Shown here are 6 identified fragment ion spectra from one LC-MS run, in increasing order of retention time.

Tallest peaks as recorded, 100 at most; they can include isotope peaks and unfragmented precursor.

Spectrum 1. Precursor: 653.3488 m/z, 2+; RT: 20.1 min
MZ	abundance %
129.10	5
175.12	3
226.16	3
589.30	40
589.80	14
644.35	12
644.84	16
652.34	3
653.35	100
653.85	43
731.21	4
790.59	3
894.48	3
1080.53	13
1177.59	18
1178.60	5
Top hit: KPGEK(+114.04)TFTQR
Confidence: 0.90
Molecular formula: C56H92N18O18
Cleavages seen: 4 of 9
Assigned peaks: 175.12 is y_1, 226.16 is b_2, 589.30 is y_9²⁺, 589.80 is y_9²⁺ 13C, 644.35 is prec-H2O²⁺, 644.84 is prec-NH3²⁺, 653.35 is prec²⁺, 653.85 is prec²⁺ 13C, 894.48 is y_6, 1080.53 is y_8, 1177.59 is y_9, 1178.60 is y_9 13C

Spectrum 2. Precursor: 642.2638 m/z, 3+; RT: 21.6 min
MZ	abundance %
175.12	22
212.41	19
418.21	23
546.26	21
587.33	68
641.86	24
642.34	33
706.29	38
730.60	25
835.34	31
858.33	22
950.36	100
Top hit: EK(+114.04)TC(+57.02)QDVDEC(+57.02)QQDR
Confidence: 0.90
Molecular formula: C72H117N25O33S2
Cleavages seen: 6 of 13
Assigned peaks: 175.12 is y_1, 418.21 is y_3, 546.26 is y_4, 706.29 is y_5, 835.34 is y_6, 858.33 is b_6-H2O, 950.36 is y_7

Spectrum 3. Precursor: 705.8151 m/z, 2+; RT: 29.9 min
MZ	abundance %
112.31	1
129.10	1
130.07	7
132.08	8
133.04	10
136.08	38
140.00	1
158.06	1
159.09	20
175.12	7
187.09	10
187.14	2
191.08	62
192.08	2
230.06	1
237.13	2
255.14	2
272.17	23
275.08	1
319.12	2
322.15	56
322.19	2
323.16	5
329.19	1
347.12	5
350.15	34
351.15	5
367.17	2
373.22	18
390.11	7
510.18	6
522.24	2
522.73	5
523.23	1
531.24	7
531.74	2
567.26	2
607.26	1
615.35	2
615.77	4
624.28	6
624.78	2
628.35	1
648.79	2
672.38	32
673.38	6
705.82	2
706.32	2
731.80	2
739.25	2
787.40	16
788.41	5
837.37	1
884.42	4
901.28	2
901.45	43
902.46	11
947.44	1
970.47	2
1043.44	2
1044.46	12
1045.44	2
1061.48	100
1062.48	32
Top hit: YWC(+57.02)NDGK(+114.04)TPR
Confidence: 0.99
Molecular formula: C60H87N19O19S
Cleavages seen: 9 of 9
Assigned peaks: 133.04 is imm(C(cam)), 136.08 is imm(Y), 159.09 is imm(W), 175.12 is y_1, 255.14 is y_2-NH3, 272.17 is y_2, 275.08 is internal C(+57.02)N, 319.12 is internal WC(+57.02)-CO, 322.15 is a_2, 323.16 is a_2 13C, 347.12 is internal WC(+57.02), 350.15 is b_2, 351.15 is b_2 13C, 373.22 is y_3, 390.11 is internal C(+57.02)ND, 510.18 is b_3, 522.24 is y_8-H2O²⁺, 522.73 is y_8-NH3²⁺, 531.24 is y_8²⁺, 531.74 is y_8²⁺ 13C, 615.35 is y_4, 615.77 is y_9-NH3²⁺, 624.28 is y_9²⁺, 624.78 is y_9²⁺ 13C, 672.38 is y_5, 673.38 is y_5 13C, 705.82 is prec²⁺, 706.32 is prec²⁺ 13C, 739.25 is b_5, 787.40 is y_6, 788.41 is y_6 13C, 884.42 is y_7-NH3, 901.45 is y_7, 902.46 is y_7 13C, 1044.46 is y_8-NH3, 1061.48 is y_8, 1062.48 is y_8 13C

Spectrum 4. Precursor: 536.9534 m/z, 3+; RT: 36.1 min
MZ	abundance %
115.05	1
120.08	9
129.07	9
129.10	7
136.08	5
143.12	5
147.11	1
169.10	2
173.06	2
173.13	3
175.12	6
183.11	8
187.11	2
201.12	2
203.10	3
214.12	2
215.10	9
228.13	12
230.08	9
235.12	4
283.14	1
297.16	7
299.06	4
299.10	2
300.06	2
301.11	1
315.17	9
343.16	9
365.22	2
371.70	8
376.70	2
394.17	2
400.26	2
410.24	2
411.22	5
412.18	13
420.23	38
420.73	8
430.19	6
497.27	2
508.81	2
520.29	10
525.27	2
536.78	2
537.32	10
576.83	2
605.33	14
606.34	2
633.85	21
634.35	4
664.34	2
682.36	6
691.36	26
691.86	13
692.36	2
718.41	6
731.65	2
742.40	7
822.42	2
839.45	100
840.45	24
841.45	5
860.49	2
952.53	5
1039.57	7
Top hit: GAVDGGLSIPHSTK(+114.04)R
Confidence: 0.99
Molecular formula: C67H113N23O23
Cleavages seen: 10 of 14
Assigned peaks: 115.05 is internal GG, 129.07 is b_2, 173.06 is internal DG, 173.13 is internal LS-CO, 175.12 is y_1, 183.11 is internal LS-H2O, 187.11 is internal VD-CO, 201.12 is internal LS, 215.10 is internal VD, 228.13 is b_3, 230.08 is internal DGG, 235.12 is internal PH, 315.17 is a_4, 343.16 is b_4, 371.70 is y_5²⁺, 411.22 is y_6-H2O²⁺, 420.23 is y_6²⁺, 420.73 is y_6²⁺ 13C, 520.29 is y_8²⁺, 576.83 is y_9²⁺, 605.33 is y_4, 606.34 is y_4 13C, 633.85 is y_11²⁺, 634.35 is y_11²⁺ 13C, 682.36 is y_12-H2O²⁺, 691.36 is y_12²⁺, 691.86 is y_12²⁺ 13C, 692.36 is y_12²⁺ 13C2, 742.40 is y_5, 822.42 is y_6-NH3, 839.45 is y_6, 840.45 is y_6 13C, 841.45 is y_6 13C2, 952.53 is y_7, 1039.57 is y_8

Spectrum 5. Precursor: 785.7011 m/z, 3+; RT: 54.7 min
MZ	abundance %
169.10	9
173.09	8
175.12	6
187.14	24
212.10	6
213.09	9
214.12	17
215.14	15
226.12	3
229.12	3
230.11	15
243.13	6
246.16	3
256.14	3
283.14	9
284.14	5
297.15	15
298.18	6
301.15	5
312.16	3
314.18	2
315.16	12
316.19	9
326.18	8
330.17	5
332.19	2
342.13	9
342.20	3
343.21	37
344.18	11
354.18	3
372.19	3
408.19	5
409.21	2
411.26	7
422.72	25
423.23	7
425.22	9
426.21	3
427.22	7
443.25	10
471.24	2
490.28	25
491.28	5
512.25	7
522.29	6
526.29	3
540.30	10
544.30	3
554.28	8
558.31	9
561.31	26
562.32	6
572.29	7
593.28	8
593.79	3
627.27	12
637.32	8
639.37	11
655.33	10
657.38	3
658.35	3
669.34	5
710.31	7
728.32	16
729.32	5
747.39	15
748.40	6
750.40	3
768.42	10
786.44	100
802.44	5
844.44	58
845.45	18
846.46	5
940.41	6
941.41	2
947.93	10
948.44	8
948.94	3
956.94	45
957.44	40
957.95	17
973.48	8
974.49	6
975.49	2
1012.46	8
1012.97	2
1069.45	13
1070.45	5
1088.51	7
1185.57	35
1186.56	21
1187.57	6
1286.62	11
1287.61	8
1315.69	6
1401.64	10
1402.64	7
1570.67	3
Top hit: AAATQPDGK(+114.04)DTPDEPWAFPAR
Confidence: 0.99
Molecular formula: C103H151N29O35
Cleavages seen: 15 of 20
Assigned peaks: 169.10 is internal PA, 173.09 is internal AT, 175.12 is y_1, 212.10 is internal TQ-H2O, 213.09 is internal PD, 214.12 is b_3, 226.12 is internal QP, 230.11 is internal TQ, 246.16 is y_2, 256.14 is internal PW-CO, 283.14 is internal ATQ-H2O, 284.14 is internal PW, 297.15 is b_4-H2O, 301.15 is internal ATQ, 315.16 is b_4, 342.13 is internal PDE, 343.21 is y_3, 372.19 is internal AATQ, 422.72 is y_7²⁺, 423.23 is y_7²⁺ 13C, 425.22 is b_5-H2O, 490.28 is y_4, 491.28 is y_4 13C, 512.25 is internal PDGK(+114.04), 561.31 is y_5, 562.32 is y_5 13C, 593.28 is y_10²⁺, 593.79 is y_10²⁺ 13C, 627.27 is internal PDGK(+114.04)D, 728.32 is internal PDGK(+114.04)DT, 729.32 is internal PDGK(+114.04)DT 13C, 747.39 is y_6, 748.40 is y_6 13C, 844.44 is y_7, 845.45 is y_7 13C, 947.93 is y_16-H2O²⁺, 956.94 is y_16²⁺, 957.44 is y_16²⁺ 13C, 957.95 is y_16²⁺ 13C2, 973.48 is y_8, 1012.46 is y_17-NH3²⁺, 1012.97 is y_17-NH3²⁺ 13C, 1088.51 is y_9, 1185.57 is y_10, 1186.56 is y_10 13C, 1187.57 is y_10 13C2, 1286.62 is y_11, 1287.61 is y_11 13C, 1401.64 is y_12, 1402.64 is y_12 13C

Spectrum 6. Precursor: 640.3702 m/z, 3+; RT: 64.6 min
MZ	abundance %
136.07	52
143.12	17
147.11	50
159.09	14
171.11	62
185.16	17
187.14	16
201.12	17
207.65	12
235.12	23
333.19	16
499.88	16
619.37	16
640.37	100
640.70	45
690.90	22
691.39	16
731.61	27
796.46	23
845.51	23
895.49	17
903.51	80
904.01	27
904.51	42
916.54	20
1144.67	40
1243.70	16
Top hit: LGASPLHVDLATLK(+114.04)ELK
Confidence: 0.95
Molecular formula: C86H147N23O26
Cleavages seen: 8 of 16
Assigned peaks: 143.12 is a_2, 147.11 is y_1, 171.11 is b_2, 690.90 is y_11²⁺, 691.39 is y_11²⁺ 13C, 845.51 is y_6, 903.51 is y_16²⁺, 904.01 is y_16²⁺ 13C, 904.51 is y_16²⁺ 13C2, 916.54 is y_7, 1144.67 is y_9, 1243.70 is y_10

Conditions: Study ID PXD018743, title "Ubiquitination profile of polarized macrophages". The sample analysed here came from Mus musculus. Sample details: material: macrophages; treatment: lipopolysaccharide; extract: K-ε-GG ubiquitin remnant peptide enrichment. The peptides result from digestion with trypsin. Fragmentation by HCD; spectra measured on Q Exactive.